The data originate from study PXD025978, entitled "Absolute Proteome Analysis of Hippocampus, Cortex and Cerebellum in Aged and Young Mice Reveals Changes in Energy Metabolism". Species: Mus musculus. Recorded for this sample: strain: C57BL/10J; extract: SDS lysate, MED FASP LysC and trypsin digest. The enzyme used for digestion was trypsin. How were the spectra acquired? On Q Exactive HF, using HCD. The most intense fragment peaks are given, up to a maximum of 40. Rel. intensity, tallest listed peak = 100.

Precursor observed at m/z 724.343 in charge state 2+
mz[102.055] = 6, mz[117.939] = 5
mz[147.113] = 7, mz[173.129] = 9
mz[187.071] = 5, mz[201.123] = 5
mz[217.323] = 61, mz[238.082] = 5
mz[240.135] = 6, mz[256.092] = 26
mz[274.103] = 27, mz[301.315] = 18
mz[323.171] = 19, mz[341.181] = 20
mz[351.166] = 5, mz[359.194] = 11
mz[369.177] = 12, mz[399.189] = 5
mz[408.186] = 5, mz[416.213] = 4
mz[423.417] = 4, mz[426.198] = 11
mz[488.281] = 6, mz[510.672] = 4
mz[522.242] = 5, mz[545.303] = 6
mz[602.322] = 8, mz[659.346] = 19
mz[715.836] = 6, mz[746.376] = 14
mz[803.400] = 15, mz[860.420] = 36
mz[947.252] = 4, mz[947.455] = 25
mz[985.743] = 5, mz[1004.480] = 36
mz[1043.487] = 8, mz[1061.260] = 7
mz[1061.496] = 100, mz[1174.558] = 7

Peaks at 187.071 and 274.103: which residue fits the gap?
Measured gap 87.032 versus residue mass 87.032: a match to serine (S).

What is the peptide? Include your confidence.
* EGSIGGSGGSGGGGGGGLK (confidence 99%)

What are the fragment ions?
1061.50	y(15)
1004.48	y(14)
860.42	y(12)
274.10	b(3)
256.09	b(3)-18
947.46	y(13)
659.35	y(9)
803.40	y(11)
746.38	y(10)
369.18	b(4)-18
426.20	b(5)-18
173.13	int SI-28
1043.49	y(15)-18
602.32	y(8)
147.11	y(1)
488.28	y(6)
102.06	a(1)
545.30	y(7)
715.84	prec-17^2+
187.07	b(2)
201.12	int SI
522.24	y(15)-18^2+

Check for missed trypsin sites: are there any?
Missed cleavages: none.